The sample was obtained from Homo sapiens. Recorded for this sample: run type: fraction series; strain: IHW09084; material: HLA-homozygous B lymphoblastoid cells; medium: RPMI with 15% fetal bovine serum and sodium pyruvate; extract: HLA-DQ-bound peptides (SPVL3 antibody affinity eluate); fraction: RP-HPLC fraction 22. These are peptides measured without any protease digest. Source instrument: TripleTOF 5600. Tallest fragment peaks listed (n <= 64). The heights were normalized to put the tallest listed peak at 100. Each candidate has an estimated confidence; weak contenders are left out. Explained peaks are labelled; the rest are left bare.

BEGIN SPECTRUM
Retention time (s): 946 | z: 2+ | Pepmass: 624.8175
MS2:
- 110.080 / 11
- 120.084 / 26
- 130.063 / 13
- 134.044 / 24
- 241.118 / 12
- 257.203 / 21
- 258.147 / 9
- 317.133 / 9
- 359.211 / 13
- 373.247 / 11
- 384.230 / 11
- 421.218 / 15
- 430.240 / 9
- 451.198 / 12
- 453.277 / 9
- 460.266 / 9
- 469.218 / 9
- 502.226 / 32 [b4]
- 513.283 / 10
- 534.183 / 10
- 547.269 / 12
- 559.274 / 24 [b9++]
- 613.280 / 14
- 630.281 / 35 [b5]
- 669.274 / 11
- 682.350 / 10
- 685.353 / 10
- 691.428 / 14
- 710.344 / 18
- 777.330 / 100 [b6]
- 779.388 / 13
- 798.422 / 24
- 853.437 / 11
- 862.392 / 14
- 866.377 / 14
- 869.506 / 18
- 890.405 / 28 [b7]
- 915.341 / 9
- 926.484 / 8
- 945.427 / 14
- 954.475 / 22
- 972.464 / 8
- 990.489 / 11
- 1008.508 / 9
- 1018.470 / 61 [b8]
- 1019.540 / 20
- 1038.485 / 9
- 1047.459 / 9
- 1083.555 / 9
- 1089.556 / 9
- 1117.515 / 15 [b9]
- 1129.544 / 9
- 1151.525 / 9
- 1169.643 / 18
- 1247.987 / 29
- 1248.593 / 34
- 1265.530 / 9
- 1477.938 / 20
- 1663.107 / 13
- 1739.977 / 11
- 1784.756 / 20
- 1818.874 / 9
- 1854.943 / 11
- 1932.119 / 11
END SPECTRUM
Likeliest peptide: RETDQM[Oxidation]LQVL
Chance of being right: 0.99
Modified residues: oxidation on M6 | Formula: C51H89N15O19S | Matched intensity: 28% | Bond coverage: 6 of 9 | Source protein: Utrophin (UTRN, P46939) | Order not shown by the fragments: R1-D4